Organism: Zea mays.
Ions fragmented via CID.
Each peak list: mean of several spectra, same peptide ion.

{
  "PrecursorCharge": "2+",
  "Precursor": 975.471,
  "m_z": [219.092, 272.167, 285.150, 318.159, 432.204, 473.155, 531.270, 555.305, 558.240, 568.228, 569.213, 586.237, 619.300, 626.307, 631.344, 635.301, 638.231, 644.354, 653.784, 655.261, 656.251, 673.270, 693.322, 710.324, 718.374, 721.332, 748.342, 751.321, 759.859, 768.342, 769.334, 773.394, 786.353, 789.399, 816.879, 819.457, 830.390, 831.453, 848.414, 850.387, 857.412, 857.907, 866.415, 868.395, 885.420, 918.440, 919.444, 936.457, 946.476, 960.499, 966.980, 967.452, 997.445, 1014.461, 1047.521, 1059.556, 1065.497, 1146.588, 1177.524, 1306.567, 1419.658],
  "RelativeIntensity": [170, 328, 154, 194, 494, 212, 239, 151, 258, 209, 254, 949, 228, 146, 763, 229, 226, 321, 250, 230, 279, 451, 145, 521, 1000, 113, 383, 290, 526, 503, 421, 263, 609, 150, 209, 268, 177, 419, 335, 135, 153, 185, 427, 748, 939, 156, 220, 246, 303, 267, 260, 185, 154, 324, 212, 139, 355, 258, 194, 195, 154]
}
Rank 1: EDNNLSLVEYELVNVAE, very high, 99%
Chemical formula: C84H132N20O33
Matched intensity: 48%
Bonds covered: 12 of 16
Explained peaks: y2 = 219.092, int NVA = 285.150, y3 = 318.159, y4 = 432.204, b4 = 473.155, y5 = 531.270, a5 = 558.240, b5-H2O = 568.228, b5-NH3 = 569.213, b5 = 586.237, y6 = 644.354, b6-H2O = 655.261, b6 = 673.270, b7-H2O = 768.342, b7-NH3 = 769.334, y7 = 773.394, b7 = 786.353, b8-NH3 = 868.395, b8 = 885.420, y8-H2O = 918.440, y8 = 936.457, b9 = 1014.461, y9 = 1065.497, b10 = 1177.524, b11 = 1306.567, b12 = 1419.658